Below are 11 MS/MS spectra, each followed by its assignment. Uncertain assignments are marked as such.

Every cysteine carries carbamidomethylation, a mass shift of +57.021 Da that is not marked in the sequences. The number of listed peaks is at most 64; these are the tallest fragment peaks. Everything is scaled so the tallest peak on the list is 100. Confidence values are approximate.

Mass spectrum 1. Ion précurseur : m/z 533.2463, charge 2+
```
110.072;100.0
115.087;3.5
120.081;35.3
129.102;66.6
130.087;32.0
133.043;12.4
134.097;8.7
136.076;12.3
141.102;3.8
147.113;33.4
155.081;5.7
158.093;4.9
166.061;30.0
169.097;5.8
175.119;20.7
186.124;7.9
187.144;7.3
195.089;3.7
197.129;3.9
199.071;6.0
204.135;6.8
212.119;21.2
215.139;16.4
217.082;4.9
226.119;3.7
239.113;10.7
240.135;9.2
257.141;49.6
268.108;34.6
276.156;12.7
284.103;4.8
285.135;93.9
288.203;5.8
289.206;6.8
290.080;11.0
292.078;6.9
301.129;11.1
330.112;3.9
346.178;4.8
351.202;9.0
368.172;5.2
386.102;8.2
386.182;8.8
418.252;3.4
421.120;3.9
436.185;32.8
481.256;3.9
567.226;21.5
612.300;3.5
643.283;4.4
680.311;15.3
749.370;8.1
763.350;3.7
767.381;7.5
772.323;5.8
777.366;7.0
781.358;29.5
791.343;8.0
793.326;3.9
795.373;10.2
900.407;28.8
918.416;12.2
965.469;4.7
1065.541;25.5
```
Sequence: FHTLMCEK - high, 99%
Chemical formula: C46H72N12O13S2
Monoisotopic mass: 1064.4783 Da
Mass error: -0.3 ppm
Explained peaks:
| m/z | ion |
|---|---|
| 110.072 | immonium H |
| 120.081 | immonium F |
| 129.102 | y1-H2O |
| 130.087 | y1-NH3 |
| 133.043 | immonium C(cam) |
| 147.113 | y1 |
| 187.144 | internal-TL-CO |
| 197.129 | internal-TL-H2O |
| 215.139 | internal-TL |
| 239.113 | internal-HT |
| 257.141 | a2 |
| 276.156 | y2 |
| 285.135 | b2 |
| 290.080 | internal-CE |
| 292.078 | internal-MC |
| 346.178 | internal-TLM |
| 368.172 | b3-H2O |
| 386.182 | b3 |
| 421.120 | internal-MCE |
| 436.185 | y3 |
| 481.256 | b4-H2O |
| 567.226 | y4 |
| 612.300 | b5-H2O |
| 680.311 | y5 |
| 763.350 | y6-H2O |
| 772.323 | b6-H2O |
| 781.358 | y6 |
| 900.407 | y7-H2O |
| 918.416 | y7 |

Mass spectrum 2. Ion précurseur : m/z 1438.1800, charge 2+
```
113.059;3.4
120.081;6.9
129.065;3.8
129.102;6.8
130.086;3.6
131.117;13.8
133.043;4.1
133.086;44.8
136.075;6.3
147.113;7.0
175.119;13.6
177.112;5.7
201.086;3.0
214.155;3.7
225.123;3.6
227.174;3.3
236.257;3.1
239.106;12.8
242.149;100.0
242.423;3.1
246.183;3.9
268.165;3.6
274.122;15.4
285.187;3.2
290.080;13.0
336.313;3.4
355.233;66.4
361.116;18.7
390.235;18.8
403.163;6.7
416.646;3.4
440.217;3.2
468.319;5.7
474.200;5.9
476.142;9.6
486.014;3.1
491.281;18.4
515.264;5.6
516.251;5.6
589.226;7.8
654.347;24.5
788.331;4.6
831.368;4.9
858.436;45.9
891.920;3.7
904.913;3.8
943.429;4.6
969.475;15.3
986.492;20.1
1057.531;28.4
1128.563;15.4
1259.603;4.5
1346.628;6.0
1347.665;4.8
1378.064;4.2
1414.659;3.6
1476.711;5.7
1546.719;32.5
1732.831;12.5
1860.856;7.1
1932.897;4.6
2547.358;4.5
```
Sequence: LQILCEADAGASVAESMAAQGFYTGSVK isolated at M+1 - fairly high, 90%
Chemical formula: C123H196N32O43S2
Monoisotopic mass: 2873.3575 Da
Explained peaks:
| m/z | ion |
|---|---|
| 120.081 | immonium F |
| 129.065 | internal-AG |
| 129.102 | y1-H2O |
| 130.086 | y1-NH3 |
| 133.043 | immonium C(cam) |
| 136.075 | immonium Y |
| 147.113 | y1 |
| 201.086 | internal-EA |
| 214.155 | a2 |
| 225.123 | b2-NH3 |
| 227.174 | internal-IL |
| 242.149 | b2 |
| 246.183 | y2 |
| 274.122 | internal-LC |
| 290.080 | internal-CE |
| 355.233 | b3 |
| 361.116 | internal-CEA |
| 390.235 | y4 |
| 403.163 | internal-LCE |
| 468.319 | b4 |
| 474.200 | internal-LCEA |
| 476.142 | internal-CEAD |
| 491.281 | y5 |
| 515.264 | internal-QILC |
| 516.251 | internal-ILCE |
| 654.347 | y6 |
| 858.436 | y8 |
| 969.475 | y9-NH3 |
| 986.492 | y9 |
| 1057.531 | y10 |
| 1128.563 | y11 |
| 1259.603 | y12 |
| 1346.628 | y13 |
| 1546.719 | y15 |
| 1732.831 | y17 |
| 1860.856 | y19 |

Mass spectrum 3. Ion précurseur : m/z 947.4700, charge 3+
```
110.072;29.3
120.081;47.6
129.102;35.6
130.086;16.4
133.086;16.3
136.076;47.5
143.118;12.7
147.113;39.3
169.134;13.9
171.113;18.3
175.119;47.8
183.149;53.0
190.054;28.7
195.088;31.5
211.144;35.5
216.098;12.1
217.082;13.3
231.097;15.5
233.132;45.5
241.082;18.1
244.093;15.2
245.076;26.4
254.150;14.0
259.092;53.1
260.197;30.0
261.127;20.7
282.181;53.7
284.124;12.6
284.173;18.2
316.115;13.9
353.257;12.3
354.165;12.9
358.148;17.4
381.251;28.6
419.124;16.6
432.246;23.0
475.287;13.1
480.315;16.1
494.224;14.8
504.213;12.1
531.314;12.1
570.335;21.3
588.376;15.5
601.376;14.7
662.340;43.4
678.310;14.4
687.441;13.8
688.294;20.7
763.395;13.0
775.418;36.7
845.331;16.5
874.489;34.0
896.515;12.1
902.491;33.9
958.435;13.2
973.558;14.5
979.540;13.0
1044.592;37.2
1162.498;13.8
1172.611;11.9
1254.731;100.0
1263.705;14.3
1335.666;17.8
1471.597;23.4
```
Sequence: KDTLSEECAQFYVAETALAIDSIHK isolated at M+1 - low, 55% or none of these - low, 45%
Explained peaks:
| m/z | ion |
|---|---|
| 110.072 | immonium H |
| 120.081 | immonium F |
| 129.102 | y1-H2O |
| 130.086 | y1-NH3 |
| 136.076 | immonium Y |
| 147.113 | y1 |
| 284.173 | y2 |
| 896.515 | y8 |
| 1162.498 | b10 |

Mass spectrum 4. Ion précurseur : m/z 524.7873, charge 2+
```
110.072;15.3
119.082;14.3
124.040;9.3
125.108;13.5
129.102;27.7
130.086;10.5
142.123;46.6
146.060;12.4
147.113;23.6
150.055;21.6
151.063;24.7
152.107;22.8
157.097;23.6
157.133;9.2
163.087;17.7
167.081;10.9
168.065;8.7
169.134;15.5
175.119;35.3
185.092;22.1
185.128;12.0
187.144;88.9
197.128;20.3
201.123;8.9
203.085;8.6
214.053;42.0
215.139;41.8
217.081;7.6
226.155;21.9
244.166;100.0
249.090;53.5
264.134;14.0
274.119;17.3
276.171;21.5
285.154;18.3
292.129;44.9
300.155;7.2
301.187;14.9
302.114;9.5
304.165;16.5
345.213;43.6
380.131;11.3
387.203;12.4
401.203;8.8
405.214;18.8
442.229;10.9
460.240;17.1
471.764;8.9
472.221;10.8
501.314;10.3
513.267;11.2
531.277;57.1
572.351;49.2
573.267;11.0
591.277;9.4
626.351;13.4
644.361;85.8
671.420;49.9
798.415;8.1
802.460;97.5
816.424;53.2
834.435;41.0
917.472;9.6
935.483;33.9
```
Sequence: LTW(kyn)LADTPK - fairly high, 90%
Chemical formula: C48H77N11O15
Monoisotopic mass: 1047.5601 Da
Mass error: -0.0 ppm
Explained peaks:
| m/z | ion |
|---|---|
| 129.102 | y1-H2O |
| 130.086 | y1-NH3 |
| 147.113 | y1 |
| 157.133 | internal-LA-CO |
| 185.128 | internal-LA |
| 187.144 | a2 |
| 197.128 | b2-H2O |
| 215.139 | b2 |
| 217.081 | internal-DT |
| 226.155 | y2-H2O |
| 244.166 | y2 |
| 264.134 | internal-TW(kyn)-CO |
| 274.119 | internal-TW(kyn)-H2O |
| 276.171 | internal-W(kyn)L-CO |
| 292.129 | internal-TW(kyn) |
| 300.155 | internal-LAD |
| 304.165 | internal-W(kyn)L |
| 345.213 | y3 |
| 387.203 | b3-H2O |
| 401.203 | internal-LADT |
| 405.214 | b3 |
| 442.229 | y4-H2O |
| 460.240 | y4 |
| 513.267 | y5-H2O |
| 531.277 | y5 |
| 626.351 | y6-H2O |
| 644.361 | y6 |
| 816.424 | y7-H2O |
| 834.435 | y7 |
| 917.472 | y8-H2O |
| 935.483 | y8 |

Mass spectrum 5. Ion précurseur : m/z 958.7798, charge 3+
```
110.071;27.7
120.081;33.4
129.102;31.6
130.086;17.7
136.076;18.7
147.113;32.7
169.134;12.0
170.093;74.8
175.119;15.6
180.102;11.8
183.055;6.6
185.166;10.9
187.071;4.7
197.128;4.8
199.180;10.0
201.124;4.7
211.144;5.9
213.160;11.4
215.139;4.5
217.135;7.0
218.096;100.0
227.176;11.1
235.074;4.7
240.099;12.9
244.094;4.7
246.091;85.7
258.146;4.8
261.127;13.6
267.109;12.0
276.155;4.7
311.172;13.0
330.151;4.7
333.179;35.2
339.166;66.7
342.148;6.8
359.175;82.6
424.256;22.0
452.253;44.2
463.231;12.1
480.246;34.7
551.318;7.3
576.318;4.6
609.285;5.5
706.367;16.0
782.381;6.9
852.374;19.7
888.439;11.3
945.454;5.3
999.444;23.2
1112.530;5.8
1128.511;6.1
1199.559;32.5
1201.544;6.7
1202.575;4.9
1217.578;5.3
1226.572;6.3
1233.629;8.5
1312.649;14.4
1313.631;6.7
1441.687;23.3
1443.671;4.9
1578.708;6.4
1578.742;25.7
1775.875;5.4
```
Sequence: NMILM(ox)SMFDPVHEISLFNEEFGEK isolated at M+1 - low, 60% or NMILMSM(ox)FDPVHEISLFNEEFGEK isolated at M+1 - low, 40%
Localization is not certain.
Explained peaks, assuming the first:
| m/z | ion |
|---|---|
| 110.071 | immonium H |
| 120.081 | immonium F |
| 129.102 | y1-H2O |
| 130.086 | y1-NH3 |
| 147.113 | y1 |
| 169.134 | internal-PV-CO |
| 187.071 | internal-GE |
| 197.128 | internal-PV |
| 199.180 | internal-IL-CO |
| 201.124 | internal-IS |
| 218.096 | a2 |
| 227.176 | internal-IL |
| 235.074 | internal-M(ox)S |
| 244.094 | internal-NE |
| 246.091 | b2 |
| 258.146 | y2-H2O |
| 261.127 | internal-LM(ox) |
| 267.109 | internal-HE |
| 276.155 | y2 |
| 333.179 | y3 |
| 342.148 | b3-NH3 |
| 359.175 | b3 |
| 463.231 | internal-PVHE |
| 480.246 | y4 |
| 576.318 | internal-PVHEI |
| 609.285 | y5 |
| 852.374 | y7 |
| 945.454 | y16 2+ |
| 999.444 | y8 |
| 1112.530 | y9 |
| 1199.559 | y10 |
| 1201.544 | y20 2+ |
| 1312.649 | y11 |
| 1441.687 | y12 |
| 1578.742 | y13 |

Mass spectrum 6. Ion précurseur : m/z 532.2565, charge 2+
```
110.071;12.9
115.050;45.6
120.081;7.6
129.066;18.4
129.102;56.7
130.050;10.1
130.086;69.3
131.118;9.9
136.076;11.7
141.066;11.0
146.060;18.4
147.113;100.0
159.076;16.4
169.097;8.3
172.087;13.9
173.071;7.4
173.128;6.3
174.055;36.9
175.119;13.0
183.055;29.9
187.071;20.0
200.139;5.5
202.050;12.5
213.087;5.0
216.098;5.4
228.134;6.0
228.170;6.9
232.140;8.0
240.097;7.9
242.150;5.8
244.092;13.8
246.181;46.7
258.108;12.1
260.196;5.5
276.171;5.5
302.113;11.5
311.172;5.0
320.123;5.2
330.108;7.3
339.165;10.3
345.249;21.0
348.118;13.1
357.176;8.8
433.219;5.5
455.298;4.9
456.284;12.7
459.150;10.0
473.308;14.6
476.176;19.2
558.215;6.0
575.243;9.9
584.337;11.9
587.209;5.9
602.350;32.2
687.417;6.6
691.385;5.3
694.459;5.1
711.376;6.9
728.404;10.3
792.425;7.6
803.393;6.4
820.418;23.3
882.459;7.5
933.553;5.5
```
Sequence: GGEW(diox)EQVVK - fairly high, 90%
Chemical formula: C46H70N12O17
Monoisotopic mass: 1062.4982 Da
Mass error: +0.2 ppm
Explained peaks:
| m/z | ion |
|---|---|
| 115.050 | b2 |
| 129.102 | y1-H2O |
| 130.086 | y1-NH3 |
| 147.113 | y1 |
| 159.076 | internal-GE-CO |
| 187.071 | internal-GE |
| 200.139 | internal-QV-CO |
| 216.098 | a3 |
| 228.134 | internal-QV |
| 228.170 | y2-H2O |
| 240.097 | internal-EQ-H2O |
| 244.092 | b3 |
| 246.181 | y2 |
| 258.108 | internal-EQ |
| 320.123 | internal-EW(diox)-CO |
| 330.108 | internal-EW(diox)-H2O |
| 339.165 | internal-EQV-H2O |
| 345.249 | y3 |
| 348.118 | internal-EW(diox) |
| 357.176 | internal-EQV |
| 455.298 | y4-H2O |
| 456.284 | y4-NH3 |
| 473.308 | y4 |
| 476.176 | internal-W(diox)EQ |
| 575.243 | internal-W(diox)EQV |
| 584.337 | y5-H2O |
| 602.350 | y5 |
| 803.393 | y6-NH3 |
| 820.418 | y6 |

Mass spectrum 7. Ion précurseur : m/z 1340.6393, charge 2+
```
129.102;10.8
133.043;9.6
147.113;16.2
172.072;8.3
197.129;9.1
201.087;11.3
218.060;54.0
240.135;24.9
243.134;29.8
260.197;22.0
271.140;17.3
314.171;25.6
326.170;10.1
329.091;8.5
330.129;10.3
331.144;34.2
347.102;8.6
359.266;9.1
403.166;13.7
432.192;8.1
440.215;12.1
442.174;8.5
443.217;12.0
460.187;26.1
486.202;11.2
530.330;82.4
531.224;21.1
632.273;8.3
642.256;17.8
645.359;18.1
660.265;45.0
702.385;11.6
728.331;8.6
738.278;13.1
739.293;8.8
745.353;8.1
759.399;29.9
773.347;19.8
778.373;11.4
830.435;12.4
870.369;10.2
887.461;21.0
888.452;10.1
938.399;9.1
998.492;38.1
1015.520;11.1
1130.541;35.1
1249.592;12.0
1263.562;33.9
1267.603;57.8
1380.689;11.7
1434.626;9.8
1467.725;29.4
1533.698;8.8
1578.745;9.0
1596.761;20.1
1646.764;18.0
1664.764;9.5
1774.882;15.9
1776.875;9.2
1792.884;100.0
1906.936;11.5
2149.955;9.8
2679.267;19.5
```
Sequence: GCLEAEINPVESIHDQGAGGN(deam)GNVLK isolated at M+1 - fairly high, 90%
Chemical formula: C111H179N33O42S
Monoisotopic mass: 2678.2606 Da
Explained peaks:
| m/z | ion |
|---|---|
| 129.102 | y1-H2O |
| 133.043 | immonium C(cam) |
| 147.113 | y1 |
| 172.072 | internal-GN |
| 197.129 | internal-PV |
| 201.087 | internal-EA |
| 218.060 | b2 |
| 243.134 | internal-LE |
| 260.197 | y2 |
| 271.140 | internal-GNV |
| 314.171 | internal-LEA |
| 326.170 | internal-PVE |
| 330.129 | internal-EAE |
| 331.144 | b3 |
| 359.266 | y3 |
| 403.166 | internal-CLE |
| 432.192 | a4 |
| 440.215 | internal-NPVE |
| 442.174 | b4-H2O |
| 443.217 | internal-LEAE |
| 460.187 | b4 |
| 530.330 | y5 |
| 531.224 | b5 |
| 632.273 | a6 |
| 642.256 | b6-H2O |
| 645.359 | y6 |
| 660.265 | b6 |
| 702.385 | y7 |
| 745.353 | a7 |
| 759.399 | y8 |
| 773.347 | b7 |
| 830.435 | y9 |
| 870.369 | b8-NH3 |
| 887.461 | y10 |
| 998.492 | y11-NH3 |
| 1015.520 | y11 |
| 1130.541 | y12 |
| 1249.592 | y13-H2O |
| 1267.603 | y13 |
| 1380.689 | y14 |
| 1467.725 | y15 |
| 1578.745 | y16-H2O |
| 1596.761 | y16 |
| 1646.764 | b15-H2O |
| 1664.764 | b15 |
| 1774.882 | y18-H2O |
| 1792.884 | y18 |
| 1906.936 | y19 |
| 2149.955 | b21 |
| 2679.267 | precursor |

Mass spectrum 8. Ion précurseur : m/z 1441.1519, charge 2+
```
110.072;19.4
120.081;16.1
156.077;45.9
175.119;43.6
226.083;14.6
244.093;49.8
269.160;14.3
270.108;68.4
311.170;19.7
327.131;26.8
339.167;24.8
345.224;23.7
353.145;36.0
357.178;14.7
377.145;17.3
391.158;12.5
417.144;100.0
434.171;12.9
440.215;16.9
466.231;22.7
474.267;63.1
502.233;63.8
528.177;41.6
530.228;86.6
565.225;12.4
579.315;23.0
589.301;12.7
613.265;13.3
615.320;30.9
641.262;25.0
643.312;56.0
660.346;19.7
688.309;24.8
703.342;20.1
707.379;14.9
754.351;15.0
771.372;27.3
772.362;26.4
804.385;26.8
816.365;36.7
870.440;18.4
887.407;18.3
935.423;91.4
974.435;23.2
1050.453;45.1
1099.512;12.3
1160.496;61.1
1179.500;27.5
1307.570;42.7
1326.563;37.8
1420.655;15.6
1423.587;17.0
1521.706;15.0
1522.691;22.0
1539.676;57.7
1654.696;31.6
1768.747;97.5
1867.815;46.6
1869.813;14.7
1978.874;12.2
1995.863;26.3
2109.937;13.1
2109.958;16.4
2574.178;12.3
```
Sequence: IEPGDM(ox)ILQVNDVNFEDMTNDEAVR isolated at M+1 - fairly high, 90% or IEP(ox)GDMILQVNDVNFEDMTNDEAVR isolated at M+1 - very low, 5%
Localization is not certain.
Chemical formula: C120H190N32O46S2
Monoisotopic mass: 2879.2953 Da
Explained peaks, assuming the first:
| m/z | ion |
|---|---|
| 120.081 | immonium F |
| 175.119 | y1 |
| 270.108 | internal-PGD |
| 345.224 | y3 |
| 417.144 | internal-PGDM(ox) |
| 474.267 | y4 |
| 530.228 | internal-PGDM(ox)I |
| 589.301 | y5 |
| 641.262 | b6-H2O |
| 643.312 | internal-PGDM(ox)IL |
| 703.342 | y6 |
| 754.351 | b7-H2O |
| 772.362 | b7 |
| 804.385 | y7 |
| 935.423 | y8 |
| 1050.453 | y9 |
| 1179.500 | y10 |
| 1326.563 | y11 |
| 1423.587 | y12-NH3 |
| 1539.676 | y13 |
| 1654.696 | y14 |
| 1768.747 | y15 |
| 1867.815 | y16 |
| 1995.863 | y17 |
| 2574.178 | y23-CH4SO |

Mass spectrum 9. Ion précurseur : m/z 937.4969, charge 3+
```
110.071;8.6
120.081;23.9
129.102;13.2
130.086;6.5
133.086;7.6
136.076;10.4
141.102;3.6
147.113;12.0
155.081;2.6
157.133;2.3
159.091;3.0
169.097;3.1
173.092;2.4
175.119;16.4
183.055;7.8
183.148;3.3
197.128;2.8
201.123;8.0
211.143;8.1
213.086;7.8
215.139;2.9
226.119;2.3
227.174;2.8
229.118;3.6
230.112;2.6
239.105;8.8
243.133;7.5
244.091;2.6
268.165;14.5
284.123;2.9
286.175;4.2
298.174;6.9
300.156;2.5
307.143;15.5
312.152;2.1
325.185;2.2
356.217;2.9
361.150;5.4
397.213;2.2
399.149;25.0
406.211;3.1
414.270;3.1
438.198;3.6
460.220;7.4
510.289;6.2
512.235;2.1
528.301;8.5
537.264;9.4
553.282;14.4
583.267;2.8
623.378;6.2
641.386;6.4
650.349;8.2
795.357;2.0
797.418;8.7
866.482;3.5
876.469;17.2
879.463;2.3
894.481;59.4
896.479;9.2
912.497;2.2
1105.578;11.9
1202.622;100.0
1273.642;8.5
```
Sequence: ATILEIVGDLPDADIAPPENVLFVCK isolated at M+1 - high, 99%
Chemical formula: C127H205N29O40S
Monoisotopic mass: 2808.4619 Da
Explained peaks:
| m/z | ion |
|---|---|
| 120.081 | immonium F |
| 129.102 | y1-H2O |
| 130.086 | y1-NH3 |
| 141.102 | internal-AP-CO |
| 147.113 | y1 |
| 155.081 | b2-H2O |
| 169.097 | internal-AP |
| 173.092 | b2 |
| 183.148 | internal-LP-CO |
| 197.128 | internal-TI-H2O |
| 201.123 | internal-DL-CO |
| 211.143 | internal-LP |
| 213.086 | internal-PD |
| 215.139 | internal-TI |
| 227.174 | internal-IL |
| 229.118 | internal-DL |
| 243.133 | internal-LE |
| 244.091 | internal-EN |
| 268.165 | b3-H2O |
| 284.123 | internal-PDA |
| 286.175 | b3 |
| 300.156 | internal-ADI |
| 307.143 | y2 |
| 356.217 | internal-ILE |
| 399.149 | internal-PDAD |
| 406.211 | y3 |
| 438.198 | internal-PPEN |
| 510.289 | b5-H2O |
| 512.235 | internal-PDADI |
| 528.301 | b5 |
| 537.264 | internal-PPENV |
| 553.282 | y4 |
| 583.267 | internal-PDADIA |
| 623.378 | b6-H2O |
| 641.386 | b6 |
| 650.349 | internal-PPENVL |
| 912.497 | b9 |
| 1105.578 | y9 |
| 1202.622 | y10 |

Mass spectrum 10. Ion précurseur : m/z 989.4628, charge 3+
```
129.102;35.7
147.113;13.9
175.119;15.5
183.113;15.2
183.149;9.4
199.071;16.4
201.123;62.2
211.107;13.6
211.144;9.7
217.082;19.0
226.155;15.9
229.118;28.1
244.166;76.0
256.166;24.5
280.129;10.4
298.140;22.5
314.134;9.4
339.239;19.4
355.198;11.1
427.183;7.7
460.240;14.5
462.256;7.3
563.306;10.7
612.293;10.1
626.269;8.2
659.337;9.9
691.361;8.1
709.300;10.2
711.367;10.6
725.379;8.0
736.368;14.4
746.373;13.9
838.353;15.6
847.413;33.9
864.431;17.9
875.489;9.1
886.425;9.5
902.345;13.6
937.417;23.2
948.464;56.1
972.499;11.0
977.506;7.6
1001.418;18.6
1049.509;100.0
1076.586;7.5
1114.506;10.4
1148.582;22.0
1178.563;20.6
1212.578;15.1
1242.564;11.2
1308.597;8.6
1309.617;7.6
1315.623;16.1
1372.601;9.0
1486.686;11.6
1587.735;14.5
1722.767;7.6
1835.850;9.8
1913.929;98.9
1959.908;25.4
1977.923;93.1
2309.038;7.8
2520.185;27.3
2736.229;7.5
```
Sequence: EVSEPLKQEEKDDECVTTTSAQSEPK isolated at M+2 - fairly high, 90%
Chemical formula: C121H198N32O52S
Monoisotopic mass: 2963.3554 Da
From protein: SFRICE_023129 (SFRICE_023129, A0A2H1W6M4)
Explained peaks:
| m/z | ion |
|---|---|
| 129.102 | y1-H2O |
| 147.113 | y1 |
| 183.149 | internal-PL-CO |
| 199.071 | internal-SE-H2O |
| 201.123 | a2 |
| 211.107 | b2-H2O |
| 211.144 | internal-PL |
| 217.082 | internal-SE |
| 226.155 | y2-H2O |
| 229.118 | b2 |
| 244.166 | y2 |
| 298.140 | b3-H2O |
| 314.134 | internal-SEP |
| 339.239 | internal-PLK |
| 355.198 | y3-H2O |
| 427.183 | b4-H2O |
| 460.240 | y4 |
| 659.337 | y6 |
| 725.379 | internal-PLKQEE |
| 746.373 | y7 |
| 847.413 | y8 |
| 948.464 | y9 |
| 1049.509 | y10 |
| 1148.582 | y11 |
| 1308.597 | y12 |
| 2520.185 | y22 |
| 2736.229 | y24 |

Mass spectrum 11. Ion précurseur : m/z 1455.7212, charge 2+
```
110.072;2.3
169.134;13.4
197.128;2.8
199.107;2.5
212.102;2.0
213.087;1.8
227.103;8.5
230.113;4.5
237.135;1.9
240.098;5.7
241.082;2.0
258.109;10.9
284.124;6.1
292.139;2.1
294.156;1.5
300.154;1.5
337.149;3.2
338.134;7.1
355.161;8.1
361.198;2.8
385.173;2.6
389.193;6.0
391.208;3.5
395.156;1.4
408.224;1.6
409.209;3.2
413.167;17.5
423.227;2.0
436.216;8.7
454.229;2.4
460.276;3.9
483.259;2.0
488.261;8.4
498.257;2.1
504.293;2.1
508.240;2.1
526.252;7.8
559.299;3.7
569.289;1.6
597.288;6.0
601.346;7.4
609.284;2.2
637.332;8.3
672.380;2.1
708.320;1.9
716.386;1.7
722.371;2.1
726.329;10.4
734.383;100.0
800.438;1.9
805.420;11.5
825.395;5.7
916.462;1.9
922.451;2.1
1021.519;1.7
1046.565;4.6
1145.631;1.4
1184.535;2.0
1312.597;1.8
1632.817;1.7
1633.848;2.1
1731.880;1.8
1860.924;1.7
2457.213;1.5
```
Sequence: QEPVPEGELAEVTEEQVLQAPPGHVLD - fairly high, 90%
Chemical formula: C127H200N32O46
Monoisotopic mass: 2909.4294 Da
Mass error: -0.5 ppm
From protein: Heterogeneous nuclear ribonucleoprotein U-like protein 1 isoform X1 (LOC118276712, A0A9R0DYA4)
Explained peaks:
| m/z | ion |
|---|---|
| 110.072 | immonium H |
| 169.134 | internal-PV-CO |
| 197.128 | internal-PV |
| 199.107 | internal-EP-CO |
| 227.103 | internal-EP |
| 230.113 | a2 |
| 237.135 | internal-HV |
| 240.098 | b2-H2O |
| 241.082 | b2-NH3 |
| 258.109 | b2 |
| 284.124 | internal-PEG |
| 292.139 | internal-PGH |
| 294.156 | internal-GHV |
| 300.154 | internal-GEL |
| 337.149 | b3-H2O |
| 338.134 | b3-NH3 |
| 355.161 | b3 |
| 389.193 | internal-PPGH |
| 391.208 | internal-PGHV |
| 413.167 | internal-PEGE |
| 423.227 | internal-EPVP |
| 436.216 | b4-H2O |
| 454.229 | b4 |
| 483.259 | y4 |
| 488.261 | internal-PPGHV |
| 504.293 | internal-PGHVL |
| 526.252 | internal-PEGEL |
| 597.288 | internal-PEGELA |
| 601.346 | internal-PPGHVL |
| 609.284 | internal-PVPEGE |
| 637.332 | y6 |
| 734.383 | y7 |
| 805.420 | y8 |
| 922.451 | y17-NH3 2+ |
| 1046.565 | y10 |
| 1145.631 | y11 |
| 1632.817 | y15 |
| 1731.880 | y16 |
| 1860.924 | y17 |
| 2457.213 | y23 |

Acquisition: The study's record names Spodoptera frugiperda and Trichoplusia ni. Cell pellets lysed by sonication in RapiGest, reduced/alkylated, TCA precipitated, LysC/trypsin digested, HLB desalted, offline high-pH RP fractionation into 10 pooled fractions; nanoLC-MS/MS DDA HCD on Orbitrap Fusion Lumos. Digested with trypsin. Where isotope peaks gave a fragment's charge, it was converted to its singly charged m/z.